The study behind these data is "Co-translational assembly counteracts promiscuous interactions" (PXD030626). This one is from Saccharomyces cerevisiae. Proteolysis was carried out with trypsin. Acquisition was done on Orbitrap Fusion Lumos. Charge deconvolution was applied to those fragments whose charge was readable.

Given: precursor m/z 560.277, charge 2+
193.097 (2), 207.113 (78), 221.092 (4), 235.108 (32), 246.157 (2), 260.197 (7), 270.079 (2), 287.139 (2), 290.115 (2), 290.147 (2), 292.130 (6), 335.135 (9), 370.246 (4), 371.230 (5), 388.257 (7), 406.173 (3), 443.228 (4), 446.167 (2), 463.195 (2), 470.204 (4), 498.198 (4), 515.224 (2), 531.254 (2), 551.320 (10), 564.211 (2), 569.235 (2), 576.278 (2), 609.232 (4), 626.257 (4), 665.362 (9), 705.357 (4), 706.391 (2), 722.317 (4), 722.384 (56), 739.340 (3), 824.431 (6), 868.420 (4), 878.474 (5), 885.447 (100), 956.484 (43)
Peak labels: 193.097 int(YG-CO), 207.113 a2+, 221.092 int(YG), 235.108 b2+, 260.197 y2+, 292.130 int(YQ), 335.135 int(YGN), 370.246 y3-H2O+, 371.230 y3-NH3+, 388.257 y3+, 406.173 int(NYQ), 443.228 y7++, 463.195 int(GNYQ), 498.198 int(YGNY), 551.320 y4+, 569.235 b5+, 665.362 y5+, 705.357 y6-NH3+, 722.384 y6+, 868.420 y7-NH3+, 885.447 y7+, 956.484 y8+
Possible peptides:
- YAYGNYQLK | high
Share of listed intensity explained: 88%
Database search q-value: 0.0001
Source protein: Acetyl-CoA carboxylase, mitochondrial (HFA1, P32874)
Taxon: Saccharomyces cerevisiae